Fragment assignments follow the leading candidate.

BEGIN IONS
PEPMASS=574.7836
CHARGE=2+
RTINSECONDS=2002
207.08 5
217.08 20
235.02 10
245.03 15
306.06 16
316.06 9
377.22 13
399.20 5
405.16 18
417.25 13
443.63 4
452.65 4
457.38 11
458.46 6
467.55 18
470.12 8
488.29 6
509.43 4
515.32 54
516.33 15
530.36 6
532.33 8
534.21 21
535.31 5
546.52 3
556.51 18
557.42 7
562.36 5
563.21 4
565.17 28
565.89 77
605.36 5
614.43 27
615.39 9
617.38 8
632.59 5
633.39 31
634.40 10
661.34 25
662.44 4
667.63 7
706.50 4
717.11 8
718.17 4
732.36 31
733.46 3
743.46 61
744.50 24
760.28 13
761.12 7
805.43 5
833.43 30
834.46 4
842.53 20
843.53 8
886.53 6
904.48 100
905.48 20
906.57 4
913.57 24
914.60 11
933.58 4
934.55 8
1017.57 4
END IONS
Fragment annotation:
532.33  y4
661.34  y5 +E
732.36  y6 +A
833.43  y7 +T
904.48  y8 +A
452.65  y8^2
1017.57  y9 +I
509.43  y9^2
245.03  b2 +MI
316.06  b3 +A
488.29  b5 +TA
617.38  b6 +E
886.53  y8-H2O
217.08  a2
417.25  b4 or y3
565.89  precursor-H2O^2
662.44  y5+i
733.46  y6+i
834.46  y7+i
905.48  y8+i
Top candidate: MIATAEDLER (confidence 99%)
Modified residues: none; Molecular formula: C47H81N13O18S; Error: -1.5 ppm; Explained intensity: 41%; Bonds covered: 6 of 9

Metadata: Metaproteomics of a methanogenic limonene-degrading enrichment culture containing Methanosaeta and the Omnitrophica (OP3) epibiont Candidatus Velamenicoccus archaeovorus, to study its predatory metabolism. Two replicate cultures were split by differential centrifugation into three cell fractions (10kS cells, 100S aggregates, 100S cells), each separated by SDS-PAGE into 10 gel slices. The sample: run type: fraction series; organism: Methanosaeta and Candidatus Velamenicoccus archaeovorus (enrichment culture); material: cells; medium: methanogenic medium with limonene as carbon source; fraction: gel slice 10. Protein cleavage by trypsin. These are CID spectra acquired on LTQ Orbitrap Velos. Fragment masses are of low resolution, good to about 0.5 m/z.